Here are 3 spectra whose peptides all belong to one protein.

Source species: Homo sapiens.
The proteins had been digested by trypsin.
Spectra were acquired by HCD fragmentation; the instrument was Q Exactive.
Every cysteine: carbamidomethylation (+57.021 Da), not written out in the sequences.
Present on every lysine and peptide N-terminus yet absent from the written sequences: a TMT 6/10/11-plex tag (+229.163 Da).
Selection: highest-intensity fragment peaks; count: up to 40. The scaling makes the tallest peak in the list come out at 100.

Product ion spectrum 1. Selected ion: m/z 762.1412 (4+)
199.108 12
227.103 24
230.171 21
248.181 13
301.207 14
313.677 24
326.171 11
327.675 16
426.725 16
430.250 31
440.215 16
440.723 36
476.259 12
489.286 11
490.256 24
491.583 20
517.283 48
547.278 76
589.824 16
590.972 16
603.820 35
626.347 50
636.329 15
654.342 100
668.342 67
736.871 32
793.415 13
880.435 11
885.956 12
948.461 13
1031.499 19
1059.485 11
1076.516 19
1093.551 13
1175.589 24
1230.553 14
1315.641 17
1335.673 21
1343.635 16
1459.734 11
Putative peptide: AESHPEVNIEHLGQVVQCSREEGLV, probability 0.90
Interpreted peaks: 301.207 -> b(1), 430.250 -> b(2), 517.283 -> b(3), 654.342 -> b(4), 327.675 -> b(4) 2+, 880.435 -> b(6), 440.723 -> b(6) 2+, 490.256 -> b(7) 2+, 1093.551 -> b(8), 547.278 -> b(8) 2+, 603.820 -> b(9) 2+, 1335.673 -> b(10), 668.342 -> b(10) 2+, 736.871 -> b(11) 2+, 491.583 -> b(11) 3+, 793.415 -> b(12) 2+, 885.956 -> b(14) 2+, 590.972 -> b(14) 3+, 1059.485 -> y(9)-H2O, 636.329 -> b(4)-H2O, 1076.516 -> b(8)-NH3, 489.286 -> a(3), 626.347 -> a(4), 199.108 -> internal-PE-CO, 227.103 -> internal-PE, 326.171 -> internal-PEV, 440.215 -> internal-PEVN, 230.171 -> whole tag

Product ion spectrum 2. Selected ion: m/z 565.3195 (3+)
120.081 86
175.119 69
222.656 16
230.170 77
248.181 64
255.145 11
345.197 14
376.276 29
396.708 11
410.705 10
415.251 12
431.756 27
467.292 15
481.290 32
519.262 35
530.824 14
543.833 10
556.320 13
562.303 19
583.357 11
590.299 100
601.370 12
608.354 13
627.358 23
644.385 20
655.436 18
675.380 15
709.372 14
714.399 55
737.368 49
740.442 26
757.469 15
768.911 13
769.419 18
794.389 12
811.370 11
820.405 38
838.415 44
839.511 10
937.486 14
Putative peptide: DSSAFTVLAELRR, probability 0.99
Interpreted peaks: 175.119 -> y(1), 222.656 -> y(3) 2+, 644.385 -> y(5), 757.469 -> y(6), 675.380 -> y(12) 2+, 345.197 -> b(1), 519.262 -> b(3), 590.299 -> b(4), 737.368 -> b(5), 838.415 -> b(6), 937.486 -> b(7), 556.320 -> y(4)-NH3, 627.358 -> y(5)-NH3, 740.442 -> y(6)-NH3, 839.511 -> y(7)-NH3, 820.405 -> b(6)-H2O, 562.303 -> a(4), 709.372 -> a(5), 120.081 -> imm(F), 230.170 -> whole tag

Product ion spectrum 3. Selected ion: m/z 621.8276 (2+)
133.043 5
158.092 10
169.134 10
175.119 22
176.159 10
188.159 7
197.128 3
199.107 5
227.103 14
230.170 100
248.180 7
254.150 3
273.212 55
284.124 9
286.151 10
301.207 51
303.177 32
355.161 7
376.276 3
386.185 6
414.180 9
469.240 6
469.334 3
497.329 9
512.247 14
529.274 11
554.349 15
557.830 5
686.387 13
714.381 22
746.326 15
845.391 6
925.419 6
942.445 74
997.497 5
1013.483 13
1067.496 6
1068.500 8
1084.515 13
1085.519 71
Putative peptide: APVGCPEGAR, probability 0.99
Interpreted peaks: 175.119 -> y(1), 303.177 -> y(3), 529.274 -> y(5), 746.326 -> y(7), 845.391 -> y(8), 942.445 -> y(9), 301.207 -> b(1), 497.329 -> b(3), 554.349 -> b(4), 714.381 -> b(5), 997.497 -> b(8), 158.092 -> y(1)-NH3, 286.151 -> y(3)-NH3, 512.247 -> y(5)-NH3, 925.419 -> y(9)-NH3, 273.212 -> a(1), 469.334 -> a(3), 686.387 -> a(5), 169.134 -> internal-PV-CO, 197.128 -> internal-PV, 199.107 -> internal-PE-CO, 227.103 -> internal-PE, 254.150 -> internal-PVG, 284.124 -> internal-PEG, 355.161 -> internal-PEGA, 414.180 -> internal-PVGC, 133.043 -> imm(C(cam)), 230.170 -> whole tag

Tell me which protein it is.
Mucin-5AC (MUC5AC, P98088).